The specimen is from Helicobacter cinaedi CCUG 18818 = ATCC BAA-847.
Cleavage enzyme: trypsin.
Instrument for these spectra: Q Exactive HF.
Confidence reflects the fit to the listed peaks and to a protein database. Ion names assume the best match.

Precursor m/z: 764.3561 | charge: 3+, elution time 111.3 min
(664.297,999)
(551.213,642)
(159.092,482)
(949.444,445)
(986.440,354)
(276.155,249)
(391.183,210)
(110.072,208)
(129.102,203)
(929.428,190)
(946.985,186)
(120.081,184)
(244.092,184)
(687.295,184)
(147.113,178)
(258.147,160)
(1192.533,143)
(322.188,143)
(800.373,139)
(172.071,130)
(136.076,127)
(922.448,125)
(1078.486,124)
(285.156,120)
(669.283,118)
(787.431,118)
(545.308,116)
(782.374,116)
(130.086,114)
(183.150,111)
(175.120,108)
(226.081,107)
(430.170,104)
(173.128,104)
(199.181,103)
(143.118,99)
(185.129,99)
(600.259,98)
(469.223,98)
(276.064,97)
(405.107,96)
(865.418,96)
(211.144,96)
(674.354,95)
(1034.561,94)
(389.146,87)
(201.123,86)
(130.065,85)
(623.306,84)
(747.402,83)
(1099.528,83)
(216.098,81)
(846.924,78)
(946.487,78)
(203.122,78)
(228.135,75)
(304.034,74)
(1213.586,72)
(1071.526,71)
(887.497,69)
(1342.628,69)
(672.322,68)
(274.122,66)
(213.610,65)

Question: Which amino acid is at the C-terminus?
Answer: Lysine, written K.

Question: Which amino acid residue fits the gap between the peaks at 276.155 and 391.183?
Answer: Here the gap is 115.028, a match for aspartate (D) with its residue mass of 115.027.

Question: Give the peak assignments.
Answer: 147.113 -> y1, 276.155 -> y2, 391.183 -> y3, 551.213 -> y4, 664.297 -> y5, 949.444 -> y7, 1078.486 -> y8, 1192.533 -> y9, 185.129 -> b2, 322.188 -> b3, 469.223 -> b4, 600.259 -> b5, 687.295 -> b6, 800.373 -> b7, 929.428 -> b8, 986.440 -> b9, 1099.528 -> b10, 129.102 -> y1-H2O, 130.086 -> y1-NH3, 258.147 -> y2-H2O, 669.283 -> b6-H2O, 782.374 -> b7-H2O, 865.418 -> b8-CH4SO, 922.448 -> b9-CH4SO, 1071.526 -> a10, 173.128 -> int(SL-CO), 201.123 -> int(SL), 216.098 -> int(NE-CO), 226.081 -> int(NE-H2O), 228.135 -> int(LN), 244.092 -> int(NE), 274.122 -> int(LC(cam)), 276.064 -> int(C(cam)D), 285.156 -> int(GLN), 405.107 -> int(C(cam)DE), 430.170 -> int(NEW), 110.072 -> imm. H, 159.092 -> imm. W

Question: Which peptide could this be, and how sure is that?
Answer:
* IAHM(ox)MSLEGLNEWVLC(cam)DEK: high, 95%
* IAHMM(ox)SLEGLNEWVLC(cam)DEK: very low, 5%

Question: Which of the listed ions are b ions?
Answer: b2, b3, b4, b5, b6, b7, b8, b9 and b10.